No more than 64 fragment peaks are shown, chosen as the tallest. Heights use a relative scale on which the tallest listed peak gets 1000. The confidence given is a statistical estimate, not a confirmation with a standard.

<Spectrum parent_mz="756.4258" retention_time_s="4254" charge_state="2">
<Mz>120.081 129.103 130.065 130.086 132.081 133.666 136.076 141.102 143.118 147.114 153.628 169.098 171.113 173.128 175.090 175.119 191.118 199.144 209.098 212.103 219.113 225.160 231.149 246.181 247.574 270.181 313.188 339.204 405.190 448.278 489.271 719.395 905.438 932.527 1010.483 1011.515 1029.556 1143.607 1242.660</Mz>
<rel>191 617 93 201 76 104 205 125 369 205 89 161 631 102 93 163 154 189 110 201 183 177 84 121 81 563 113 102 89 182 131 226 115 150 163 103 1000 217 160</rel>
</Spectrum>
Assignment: AVVVNPNVGVDSLTK
Confidence in the match: very strong, 99%
Molecular formula: C66H114N18O22 | Calculated mass: 1510.8355 Da | Error: +1.0 ppm | Bonds covered: 7 of 14 | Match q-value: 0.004 | Precursor neutral mass: 1510.837 Da | Cleavage: one end was not made by the enzyme | Residues whose order the peaks leave open: A1-V2, P6-V8, G9-D11, S12-T14
Matched peaks: y_10 (1029.556), b_2 (171.113), y_1-H2O (129.103), b_3 (270.181), a_2 (143.118), y_7 (719.395), y_11 (1143.607), y_1 (147.114), y_1-NH3 (130.086), NP internal (212.103), VV internal (199.144), y_4 (448.278), y_12 (1242.660), b_10-NH3 (932.527), VVN internal (313.188)

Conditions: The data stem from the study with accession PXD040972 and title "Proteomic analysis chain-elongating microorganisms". Experimental condition: organism: Clostridium kluyveri-dominated enrichment culture; material: cell pellet; medium: mineral medium. Digestion of the proteins employed trypsin. Acquisition details: instrument Q Exactive, fragmentation HCD.